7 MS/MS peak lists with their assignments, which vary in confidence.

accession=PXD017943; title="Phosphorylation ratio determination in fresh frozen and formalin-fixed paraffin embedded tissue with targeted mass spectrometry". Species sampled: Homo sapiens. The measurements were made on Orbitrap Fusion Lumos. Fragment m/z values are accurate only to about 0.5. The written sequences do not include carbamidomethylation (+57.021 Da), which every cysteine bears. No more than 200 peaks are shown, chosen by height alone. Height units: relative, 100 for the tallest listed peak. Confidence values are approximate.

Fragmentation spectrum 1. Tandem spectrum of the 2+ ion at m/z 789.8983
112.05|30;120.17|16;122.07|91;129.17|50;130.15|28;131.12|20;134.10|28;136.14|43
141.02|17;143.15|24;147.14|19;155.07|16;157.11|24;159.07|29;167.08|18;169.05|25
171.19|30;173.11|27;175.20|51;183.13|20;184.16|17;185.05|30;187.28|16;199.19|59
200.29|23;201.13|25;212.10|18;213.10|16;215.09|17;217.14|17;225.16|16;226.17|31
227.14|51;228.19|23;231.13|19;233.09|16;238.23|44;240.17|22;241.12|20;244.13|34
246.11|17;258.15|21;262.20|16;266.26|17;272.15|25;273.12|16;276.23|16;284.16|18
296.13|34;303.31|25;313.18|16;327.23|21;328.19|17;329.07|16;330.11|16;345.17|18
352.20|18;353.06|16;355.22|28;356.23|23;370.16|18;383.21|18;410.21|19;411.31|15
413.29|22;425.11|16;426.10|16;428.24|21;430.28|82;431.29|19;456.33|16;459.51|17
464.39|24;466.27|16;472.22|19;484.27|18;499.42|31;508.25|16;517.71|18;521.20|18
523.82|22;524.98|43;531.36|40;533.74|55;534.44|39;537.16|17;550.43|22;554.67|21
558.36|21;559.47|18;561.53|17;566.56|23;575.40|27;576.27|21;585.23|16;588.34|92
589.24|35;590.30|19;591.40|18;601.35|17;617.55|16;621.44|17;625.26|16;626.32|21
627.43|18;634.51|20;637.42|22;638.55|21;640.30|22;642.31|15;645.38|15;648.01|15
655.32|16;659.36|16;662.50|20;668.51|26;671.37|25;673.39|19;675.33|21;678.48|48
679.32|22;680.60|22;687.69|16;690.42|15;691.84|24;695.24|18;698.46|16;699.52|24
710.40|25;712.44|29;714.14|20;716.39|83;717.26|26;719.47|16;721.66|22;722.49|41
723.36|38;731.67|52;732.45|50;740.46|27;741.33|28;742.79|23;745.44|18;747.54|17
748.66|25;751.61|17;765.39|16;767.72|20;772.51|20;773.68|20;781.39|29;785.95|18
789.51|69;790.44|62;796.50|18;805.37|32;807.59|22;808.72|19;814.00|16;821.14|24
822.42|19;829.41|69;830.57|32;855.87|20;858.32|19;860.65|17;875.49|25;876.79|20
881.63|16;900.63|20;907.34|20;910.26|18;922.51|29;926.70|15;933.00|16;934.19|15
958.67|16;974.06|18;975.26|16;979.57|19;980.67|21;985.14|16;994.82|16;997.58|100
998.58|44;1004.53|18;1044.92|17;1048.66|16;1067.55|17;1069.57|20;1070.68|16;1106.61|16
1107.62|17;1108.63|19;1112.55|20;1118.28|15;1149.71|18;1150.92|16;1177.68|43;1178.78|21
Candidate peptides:
- LLSTS[+79.9663]PALQGTPASR (0.55)
- LLS[+79.9663]TSPALQGTPASR (0.35)
Too few site-determining ions to place the modification firmly.
Explained peaks under the best match: 175.20 y1, 262.20 y2, 430.28 y4, 531.36 y5, 588.34 y6, 716.39 y7, 829.41 y8, 997.58 y10, 499.42 y10 2+, 227.14 b2, 679.32 b6, 157.11 y1-H2O, 296.13 b3-H2O, 484.27 b5-H3PO4, 199.19 a2, 431.29 y4 iso1, 589.24 y6 iso1, 717.26 y7 iso1, 830.57 y8 iso1, 998.58 y10 iso1

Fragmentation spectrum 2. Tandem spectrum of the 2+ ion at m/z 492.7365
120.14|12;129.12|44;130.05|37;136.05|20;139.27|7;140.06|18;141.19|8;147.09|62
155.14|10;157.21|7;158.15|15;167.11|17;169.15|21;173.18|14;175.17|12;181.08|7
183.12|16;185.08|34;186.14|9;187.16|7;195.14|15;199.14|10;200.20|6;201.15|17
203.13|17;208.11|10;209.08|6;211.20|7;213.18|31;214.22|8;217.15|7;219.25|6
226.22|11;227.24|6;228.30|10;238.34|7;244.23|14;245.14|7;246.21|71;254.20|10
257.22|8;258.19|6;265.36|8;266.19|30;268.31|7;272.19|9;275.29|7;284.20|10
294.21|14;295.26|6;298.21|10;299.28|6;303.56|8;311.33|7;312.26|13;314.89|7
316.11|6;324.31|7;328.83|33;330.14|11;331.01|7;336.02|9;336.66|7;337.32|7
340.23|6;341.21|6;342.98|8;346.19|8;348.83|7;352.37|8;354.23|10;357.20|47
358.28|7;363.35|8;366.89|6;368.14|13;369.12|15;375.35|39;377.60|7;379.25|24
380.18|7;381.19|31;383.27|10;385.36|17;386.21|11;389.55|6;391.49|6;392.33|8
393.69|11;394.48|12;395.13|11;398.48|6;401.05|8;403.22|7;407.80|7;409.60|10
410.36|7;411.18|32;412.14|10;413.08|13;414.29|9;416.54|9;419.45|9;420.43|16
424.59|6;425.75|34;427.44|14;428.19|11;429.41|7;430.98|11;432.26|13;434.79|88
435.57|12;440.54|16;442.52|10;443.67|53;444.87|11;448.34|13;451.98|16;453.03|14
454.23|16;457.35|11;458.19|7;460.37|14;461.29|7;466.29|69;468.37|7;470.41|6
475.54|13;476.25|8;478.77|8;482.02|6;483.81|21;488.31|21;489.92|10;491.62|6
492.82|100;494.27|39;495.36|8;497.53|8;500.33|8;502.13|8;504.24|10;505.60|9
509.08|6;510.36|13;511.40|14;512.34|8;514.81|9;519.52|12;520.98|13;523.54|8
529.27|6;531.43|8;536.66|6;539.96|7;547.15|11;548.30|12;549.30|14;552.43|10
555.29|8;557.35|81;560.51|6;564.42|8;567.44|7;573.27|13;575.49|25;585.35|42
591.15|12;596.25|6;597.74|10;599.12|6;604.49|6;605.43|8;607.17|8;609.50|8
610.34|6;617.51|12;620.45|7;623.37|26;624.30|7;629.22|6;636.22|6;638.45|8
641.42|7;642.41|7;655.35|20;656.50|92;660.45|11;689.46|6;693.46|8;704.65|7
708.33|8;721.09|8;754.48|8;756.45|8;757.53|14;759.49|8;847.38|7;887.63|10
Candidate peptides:
- ETVS[+79.9663]IEVK (0.98)
Explained peaks: 147.09 y1, 246.21 y2, 375.35 y3, 488.31 y4, 655.35 y5, 754.48 y6, 330.14 b3, 129.12 y1-H2O, 470.41 y4-H2O, 557.35 y5-H3PO4, 656.50 y6-H3PO4, 757.53 y7-H3PO4, 213.18 b2-H2O, 312.26 b3-H2O, 641.42 b6-H3PO4, 203.13 a2, 443.67 parent-H3PO4 2+, 483.81 parent-H2O 2+

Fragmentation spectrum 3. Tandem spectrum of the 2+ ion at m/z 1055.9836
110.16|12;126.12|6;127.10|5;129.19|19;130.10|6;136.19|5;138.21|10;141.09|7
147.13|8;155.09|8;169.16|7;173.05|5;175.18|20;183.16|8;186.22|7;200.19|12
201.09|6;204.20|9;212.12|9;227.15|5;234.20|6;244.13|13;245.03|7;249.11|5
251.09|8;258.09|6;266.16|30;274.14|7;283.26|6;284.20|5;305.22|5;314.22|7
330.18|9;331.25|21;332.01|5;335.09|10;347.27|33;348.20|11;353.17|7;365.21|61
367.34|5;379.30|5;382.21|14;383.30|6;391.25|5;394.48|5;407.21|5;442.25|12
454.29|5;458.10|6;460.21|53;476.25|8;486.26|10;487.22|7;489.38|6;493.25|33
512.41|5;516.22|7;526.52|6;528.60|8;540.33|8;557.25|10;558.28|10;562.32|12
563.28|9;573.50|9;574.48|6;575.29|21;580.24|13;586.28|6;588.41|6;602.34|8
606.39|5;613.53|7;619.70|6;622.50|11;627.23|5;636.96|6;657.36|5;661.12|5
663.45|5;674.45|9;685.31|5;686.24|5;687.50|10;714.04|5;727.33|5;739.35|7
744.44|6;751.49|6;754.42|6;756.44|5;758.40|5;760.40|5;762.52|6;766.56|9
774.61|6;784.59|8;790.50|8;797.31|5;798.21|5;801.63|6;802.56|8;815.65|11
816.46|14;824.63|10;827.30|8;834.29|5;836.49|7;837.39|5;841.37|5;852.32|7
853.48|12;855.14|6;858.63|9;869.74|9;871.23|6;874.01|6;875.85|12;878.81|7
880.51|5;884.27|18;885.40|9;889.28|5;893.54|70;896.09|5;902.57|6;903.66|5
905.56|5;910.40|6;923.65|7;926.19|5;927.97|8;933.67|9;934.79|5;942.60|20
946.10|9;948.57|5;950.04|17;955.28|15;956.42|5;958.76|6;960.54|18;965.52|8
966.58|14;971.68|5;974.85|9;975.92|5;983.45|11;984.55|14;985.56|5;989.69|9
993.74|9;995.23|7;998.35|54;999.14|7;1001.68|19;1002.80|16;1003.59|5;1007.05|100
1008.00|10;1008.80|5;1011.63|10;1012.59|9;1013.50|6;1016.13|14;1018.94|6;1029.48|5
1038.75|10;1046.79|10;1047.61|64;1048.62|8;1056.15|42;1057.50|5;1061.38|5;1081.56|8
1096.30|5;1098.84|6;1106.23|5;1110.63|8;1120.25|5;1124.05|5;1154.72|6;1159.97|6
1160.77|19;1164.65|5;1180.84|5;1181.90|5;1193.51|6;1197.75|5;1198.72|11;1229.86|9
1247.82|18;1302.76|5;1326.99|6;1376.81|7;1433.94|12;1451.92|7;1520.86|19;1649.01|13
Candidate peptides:
- NLHQSGFS[+79.9663]LSGTQVDEGVR (0.75)
- NLHQS[+79.9663]GFSLSGTQVDEGVR (0.10)
- NLHQSGFSLS[+79.9663]GTQVDEGVR (0.10)
Too few site-determining ions to place the modification firmly.
Explained peaks under the best match: 175.18 y1, 274.14 y2, 331.25 y3, 460.21 y4, 575.29 y5, 674.45 y6, 802.56 y7, 960.54 y9, 1160.77 y11, 766.56 y14 2+, 365.21 b3, 493.25 b4, 580.24 b5, 314.22 y3-NH3, 442.25 y4-H2O, 558.28 y5-NH3, 657.36 y6-NH3, 1376.81 y13-H3PO4, 1520.86 y15-H3PO4, 893.54 y17-H3PO4 2+, 950.04 y18-H3PO4 2+, 347.27 b3-H2O, 476.25 b4-NH3, 562.32 b5-H2O, 853.48 b8-H3PO4, 966.58 b9-H3PO4, 1110.63 b11-H3PO4, 200.19 a2, 756.44 a7, 942.60 y17 2+ or y9-H2O, 1007.05 parent-H3PO4 2+, 110.16 imm. H

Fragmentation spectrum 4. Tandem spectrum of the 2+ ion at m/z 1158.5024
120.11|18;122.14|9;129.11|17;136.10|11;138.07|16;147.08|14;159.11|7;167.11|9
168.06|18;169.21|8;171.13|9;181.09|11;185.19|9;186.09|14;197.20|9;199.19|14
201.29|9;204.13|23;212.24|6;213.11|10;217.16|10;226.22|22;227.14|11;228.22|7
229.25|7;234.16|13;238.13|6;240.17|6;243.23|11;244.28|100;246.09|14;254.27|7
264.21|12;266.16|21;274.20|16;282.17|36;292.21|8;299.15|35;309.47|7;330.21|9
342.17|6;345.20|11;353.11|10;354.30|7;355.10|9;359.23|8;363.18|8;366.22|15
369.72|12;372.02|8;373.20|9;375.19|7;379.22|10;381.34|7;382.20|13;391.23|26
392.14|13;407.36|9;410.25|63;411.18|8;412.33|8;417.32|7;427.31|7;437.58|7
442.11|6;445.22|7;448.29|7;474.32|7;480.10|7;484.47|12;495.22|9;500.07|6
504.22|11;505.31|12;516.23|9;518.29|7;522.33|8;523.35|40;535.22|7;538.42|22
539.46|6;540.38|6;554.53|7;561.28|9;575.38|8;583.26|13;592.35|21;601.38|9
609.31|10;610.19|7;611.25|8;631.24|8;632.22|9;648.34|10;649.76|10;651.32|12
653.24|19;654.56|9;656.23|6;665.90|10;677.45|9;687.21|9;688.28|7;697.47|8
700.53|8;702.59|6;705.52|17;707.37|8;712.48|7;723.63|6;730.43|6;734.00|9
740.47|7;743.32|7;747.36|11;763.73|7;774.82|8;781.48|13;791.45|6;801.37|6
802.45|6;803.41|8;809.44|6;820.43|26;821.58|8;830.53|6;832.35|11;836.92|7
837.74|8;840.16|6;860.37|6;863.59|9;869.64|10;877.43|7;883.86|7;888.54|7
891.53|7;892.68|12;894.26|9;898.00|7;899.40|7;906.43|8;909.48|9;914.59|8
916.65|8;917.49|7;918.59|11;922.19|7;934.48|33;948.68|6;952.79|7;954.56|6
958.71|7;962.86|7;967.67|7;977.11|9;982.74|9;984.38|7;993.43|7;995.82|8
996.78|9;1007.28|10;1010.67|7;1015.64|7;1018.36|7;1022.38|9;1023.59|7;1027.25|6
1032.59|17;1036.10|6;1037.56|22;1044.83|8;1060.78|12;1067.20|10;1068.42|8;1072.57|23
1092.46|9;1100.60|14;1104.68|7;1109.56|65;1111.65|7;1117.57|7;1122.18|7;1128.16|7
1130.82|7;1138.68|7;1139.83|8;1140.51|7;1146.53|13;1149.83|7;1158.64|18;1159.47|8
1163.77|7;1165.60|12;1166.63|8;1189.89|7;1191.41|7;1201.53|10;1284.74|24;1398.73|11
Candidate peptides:
- GSHQIS[+79.9663]LDNPDYQQDFFPK (0.99)
Explained peaks: 147.08 y1, 244.28 y2, 391.23 y3, 538.42 y4, 781.48 y6, 909.48 y7, 1072.57 y8, 1284.74 y10, 1398.73 y11, 282.17 b3, 410.25 b4, 523.35 b5, 803.41 b7, 226.22 y2-H2O, 891.53 y7-H2O, 264.21 b3-H2O, 505.31 b5-H2O, 592.35 b6-H3PO4, 705.52 b7-H3PO4, 820.43 b8-H3PO4, 934.48 b9-H3PO4, 1146.53 b11-H3PO4, 254.27 a3, 1109.56 parent-H3PO4 2+, 120.11 imm. F, 136.10 imm. Y, 411.18 b4 iso1, 539.46 y4 iso1, 821.58 b8-H3PO4 iso1

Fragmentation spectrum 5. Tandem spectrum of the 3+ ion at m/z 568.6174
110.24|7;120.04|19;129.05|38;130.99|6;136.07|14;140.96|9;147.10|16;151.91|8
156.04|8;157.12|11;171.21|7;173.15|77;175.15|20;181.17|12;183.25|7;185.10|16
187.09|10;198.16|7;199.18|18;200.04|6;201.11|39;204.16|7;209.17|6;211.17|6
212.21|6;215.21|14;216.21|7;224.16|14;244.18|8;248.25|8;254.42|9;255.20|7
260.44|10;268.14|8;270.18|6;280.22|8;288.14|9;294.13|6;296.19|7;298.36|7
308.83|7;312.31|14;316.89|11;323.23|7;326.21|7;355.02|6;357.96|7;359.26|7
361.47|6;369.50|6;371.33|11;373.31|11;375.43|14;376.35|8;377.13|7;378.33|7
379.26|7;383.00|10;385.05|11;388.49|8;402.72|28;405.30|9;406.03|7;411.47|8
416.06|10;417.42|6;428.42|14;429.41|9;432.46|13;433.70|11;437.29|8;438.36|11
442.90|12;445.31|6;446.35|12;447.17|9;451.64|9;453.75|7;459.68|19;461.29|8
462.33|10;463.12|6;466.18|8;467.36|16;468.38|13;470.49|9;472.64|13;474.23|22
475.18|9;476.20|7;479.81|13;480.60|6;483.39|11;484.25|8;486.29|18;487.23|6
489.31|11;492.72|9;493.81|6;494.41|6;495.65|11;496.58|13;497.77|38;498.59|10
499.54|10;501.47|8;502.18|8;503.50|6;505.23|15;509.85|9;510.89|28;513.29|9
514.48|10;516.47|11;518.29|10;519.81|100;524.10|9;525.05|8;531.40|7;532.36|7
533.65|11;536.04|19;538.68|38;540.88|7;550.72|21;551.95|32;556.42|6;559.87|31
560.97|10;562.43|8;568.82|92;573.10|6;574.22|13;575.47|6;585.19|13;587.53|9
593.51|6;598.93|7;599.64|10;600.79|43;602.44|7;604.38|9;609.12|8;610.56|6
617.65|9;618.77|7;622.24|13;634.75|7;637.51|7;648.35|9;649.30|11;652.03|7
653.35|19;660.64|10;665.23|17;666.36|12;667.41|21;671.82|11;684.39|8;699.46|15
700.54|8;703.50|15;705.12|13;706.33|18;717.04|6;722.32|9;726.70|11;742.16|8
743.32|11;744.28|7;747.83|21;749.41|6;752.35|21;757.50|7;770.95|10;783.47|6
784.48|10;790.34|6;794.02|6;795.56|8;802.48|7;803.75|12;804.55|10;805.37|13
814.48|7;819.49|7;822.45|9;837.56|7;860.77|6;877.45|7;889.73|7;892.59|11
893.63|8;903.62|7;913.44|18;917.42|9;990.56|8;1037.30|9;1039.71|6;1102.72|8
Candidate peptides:
- TVDSTPLSVHT[+79.9663]PTLR (0.70)
- TVDSTPLSVHTPT[+79.9663]LR (0.25)
Too few site-determining ions to place the modification firmly.
Explained peaks under the best match: 175.15 y1, 486.29 y4, 667.41 y5, 990.56 y8, 600.79 y10 2+, 752.35 y13 2+, 201.11 b2, 706.33 y6-H3PO4, 173.15 a2, 288.14 y2 or a3, 551.95 y10-H3PO4 2+ or y9 2+, 487.23 y4 iso1

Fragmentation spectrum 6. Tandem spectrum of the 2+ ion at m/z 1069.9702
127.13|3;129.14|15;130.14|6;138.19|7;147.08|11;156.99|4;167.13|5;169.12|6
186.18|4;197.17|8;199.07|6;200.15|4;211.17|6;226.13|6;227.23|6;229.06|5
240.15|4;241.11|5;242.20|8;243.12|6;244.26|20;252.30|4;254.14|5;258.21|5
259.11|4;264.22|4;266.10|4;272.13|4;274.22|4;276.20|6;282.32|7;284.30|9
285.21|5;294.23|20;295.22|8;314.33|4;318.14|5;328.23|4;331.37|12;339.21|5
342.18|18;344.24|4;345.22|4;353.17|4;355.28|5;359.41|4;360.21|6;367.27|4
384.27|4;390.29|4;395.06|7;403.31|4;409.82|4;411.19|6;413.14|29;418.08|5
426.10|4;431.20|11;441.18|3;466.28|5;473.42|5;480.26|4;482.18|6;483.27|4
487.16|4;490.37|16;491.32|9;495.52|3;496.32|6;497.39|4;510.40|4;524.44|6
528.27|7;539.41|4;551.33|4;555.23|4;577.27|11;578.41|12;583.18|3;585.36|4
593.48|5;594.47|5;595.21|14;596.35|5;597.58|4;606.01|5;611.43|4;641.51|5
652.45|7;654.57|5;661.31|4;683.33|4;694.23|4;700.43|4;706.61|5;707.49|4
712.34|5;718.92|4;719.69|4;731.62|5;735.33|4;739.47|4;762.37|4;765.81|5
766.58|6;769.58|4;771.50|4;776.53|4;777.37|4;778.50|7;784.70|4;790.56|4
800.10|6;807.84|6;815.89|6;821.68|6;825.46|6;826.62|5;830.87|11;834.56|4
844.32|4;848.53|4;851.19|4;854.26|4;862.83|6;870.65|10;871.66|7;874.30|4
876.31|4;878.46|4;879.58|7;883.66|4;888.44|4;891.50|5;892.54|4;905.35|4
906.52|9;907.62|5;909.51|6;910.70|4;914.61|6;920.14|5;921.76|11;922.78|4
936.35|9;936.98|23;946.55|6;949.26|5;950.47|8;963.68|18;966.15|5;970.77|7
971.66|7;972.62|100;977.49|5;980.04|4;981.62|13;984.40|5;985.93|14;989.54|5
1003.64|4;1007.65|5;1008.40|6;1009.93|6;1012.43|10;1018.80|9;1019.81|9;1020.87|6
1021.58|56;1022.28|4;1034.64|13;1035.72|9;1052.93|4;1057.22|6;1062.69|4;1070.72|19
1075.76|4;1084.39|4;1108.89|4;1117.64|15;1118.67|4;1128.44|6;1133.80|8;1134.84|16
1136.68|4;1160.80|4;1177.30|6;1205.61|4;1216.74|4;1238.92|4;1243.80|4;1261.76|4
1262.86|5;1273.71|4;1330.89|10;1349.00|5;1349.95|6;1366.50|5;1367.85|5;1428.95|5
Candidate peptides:
- VS[+79.9663]DESLS[+79.9663]KVQEAESPVFK (0.70)
- VS[+79.9663]DES[+79.9663]LSKVQEAESPVFK (0.25)
Too few site-determining ions to place the modification firmly.
Explained peaks under the best match: 147.08 y1, 294.23 y2, 490.37 y4, 577.27 y5, 777.37 y7, 906.52 y8, 1034.64 y9, 1133.80 y10, 1261.76 y11, 936.98 y16 2+, 129.14 y1-H2O, 1330.89 y12-H3PO4, 870.65 y15-H2O 2+, 169.12 b2-H3PO4, 284.30 b3-H3PO4, 413.14 b4-H3PO4, 683.33 a6, 907.62 y8 iso1, 1035.72 y9 iso1

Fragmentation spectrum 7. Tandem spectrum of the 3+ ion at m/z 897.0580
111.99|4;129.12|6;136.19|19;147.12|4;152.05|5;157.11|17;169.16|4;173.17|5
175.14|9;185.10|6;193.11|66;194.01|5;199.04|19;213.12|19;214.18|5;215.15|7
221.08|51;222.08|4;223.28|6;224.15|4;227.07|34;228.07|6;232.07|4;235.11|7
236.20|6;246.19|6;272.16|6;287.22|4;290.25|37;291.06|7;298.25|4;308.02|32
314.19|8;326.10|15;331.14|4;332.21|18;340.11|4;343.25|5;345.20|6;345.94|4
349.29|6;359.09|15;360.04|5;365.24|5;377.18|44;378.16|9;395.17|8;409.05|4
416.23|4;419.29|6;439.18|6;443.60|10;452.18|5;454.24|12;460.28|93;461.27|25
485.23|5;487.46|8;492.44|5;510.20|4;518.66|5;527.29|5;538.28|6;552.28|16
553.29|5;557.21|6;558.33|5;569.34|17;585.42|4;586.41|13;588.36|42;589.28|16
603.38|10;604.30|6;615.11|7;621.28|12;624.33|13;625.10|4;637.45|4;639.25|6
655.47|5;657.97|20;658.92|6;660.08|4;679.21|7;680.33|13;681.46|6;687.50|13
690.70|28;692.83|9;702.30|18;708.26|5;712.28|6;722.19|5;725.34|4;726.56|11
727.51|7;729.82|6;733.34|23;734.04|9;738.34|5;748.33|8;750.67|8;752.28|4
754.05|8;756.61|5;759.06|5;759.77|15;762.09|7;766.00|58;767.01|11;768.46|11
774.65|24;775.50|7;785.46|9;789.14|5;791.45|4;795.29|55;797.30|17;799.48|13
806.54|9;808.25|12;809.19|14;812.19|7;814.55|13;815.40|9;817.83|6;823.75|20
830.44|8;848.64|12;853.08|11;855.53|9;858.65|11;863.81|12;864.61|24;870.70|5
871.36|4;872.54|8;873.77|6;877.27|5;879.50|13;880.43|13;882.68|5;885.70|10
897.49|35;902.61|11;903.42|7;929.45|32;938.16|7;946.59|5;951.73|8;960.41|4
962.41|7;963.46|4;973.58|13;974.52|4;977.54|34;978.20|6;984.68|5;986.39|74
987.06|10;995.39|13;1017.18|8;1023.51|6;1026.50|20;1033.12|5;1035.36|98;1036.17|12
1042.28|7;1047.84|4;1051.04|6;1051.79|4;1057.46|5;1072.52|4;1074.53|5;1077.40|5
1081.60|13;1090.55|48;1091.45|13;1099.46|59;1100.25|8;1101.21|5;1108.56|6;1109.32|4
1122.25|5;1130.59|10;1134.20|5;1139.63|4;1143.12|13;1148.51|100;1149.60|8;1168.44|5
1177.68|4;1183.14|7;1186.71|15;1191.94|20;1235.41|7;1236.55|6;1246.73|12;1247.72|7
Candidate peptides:
- GYSSPEPDIQDSSGS[+79.9663]EAQSVKPSTR (0.40)
- GYSSPEPDIQDSS[+79.9663]GSEAQSVKPSTR (0.40)
- GYSSPEPDIQDS[+79.9663]SGSEAQSVKPSTR (0.20)
Too few site-determining ions to place the modification firmly.
Explained peaks under the best match: 175.14 y1, 460.28 y4, 588.36 y5, 687.50 y6, 902.61 y8, 973.58 y9, 487.46 y9 2+, 872.54 y16 2+, 986.39 y18 2+, 1035.36 y19 2+, 1099.46 y20 2+, 1148.51 y21 2+, 766.00 y21 3+, 221.08 b2, 308.02 b3, 395.17 b4, 621.28 b6, 1074.53 b10, 157.11 y1-H2O, 345.20 y3-H2O, 377.18 b4-H2O, 785.46 b15-H2O 2+, 193.11 a2, 864.61 parent-H3PO4 3+, 136.19 imm. Y, 378.16 b4-H2O iso1, 461.27 y4 iso1, 589.28 y5 iso1, 903.42 y8 iso1, 974.52 y9 iso1